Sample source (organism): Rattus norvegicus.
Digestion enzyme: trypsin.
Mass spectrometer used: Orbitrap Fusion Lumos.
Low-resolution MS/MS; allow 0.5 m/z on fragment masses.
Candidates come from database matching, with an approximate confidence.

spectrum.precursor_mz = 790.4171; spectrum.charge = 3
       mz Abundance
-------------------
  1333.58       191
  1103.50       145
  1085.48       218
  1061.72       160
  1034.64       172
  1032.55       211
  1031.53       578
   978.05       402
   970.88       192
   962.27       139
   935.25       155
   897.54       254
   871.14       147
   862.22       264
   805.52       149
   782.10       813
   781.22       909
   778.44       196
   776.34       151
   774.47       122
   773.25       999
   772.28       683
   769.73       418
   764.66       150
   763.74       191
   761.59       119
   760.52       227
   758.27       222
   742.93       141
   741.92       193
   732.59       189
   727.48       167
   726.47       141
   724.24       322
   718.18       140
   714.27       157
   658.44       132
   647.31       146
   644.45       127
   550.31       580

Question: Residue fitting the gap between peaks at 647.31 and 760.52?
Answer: Observed 113.21, residue mass 113.08, matched to leucine or isoleucine (L/I).

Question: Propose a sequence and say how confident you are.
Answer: SLTQAKEESEKQLHLAEAQTK
Reliability: very strong
Other contenders: nothing close

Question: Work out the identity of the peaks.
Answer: y6 at 647.31; y7 +L at 760.52; y8 +H at 897.54; y15++ at 871.14; y16++ +K at 935.25; y17++ +A at 970.88; y18++ +Q at 1034.64; b7 at 758.27; b10 +ESE at 1103.50; b14++ at 805.52; b17++ +LAE at 962.27; b19++ +AQ at 1061.72; y13++ or b20+++ at 741.92; b15++ or y15-H2O++ at 862.22; y19++ or b10-H2O at 1085.48; y7 isotope at 761.59

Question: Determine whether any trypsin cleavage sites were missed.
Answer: 2 left uncut: after K6 and K11.

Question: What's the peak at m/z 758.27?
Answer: m/z 758.27 is due to b7, that is, the first 7 residues (SLTQAKE), charge 1+.

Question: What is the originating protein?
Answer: Ribosome-binding protein 1 (Rrbp1, F1M853), residues 1091 to 1111.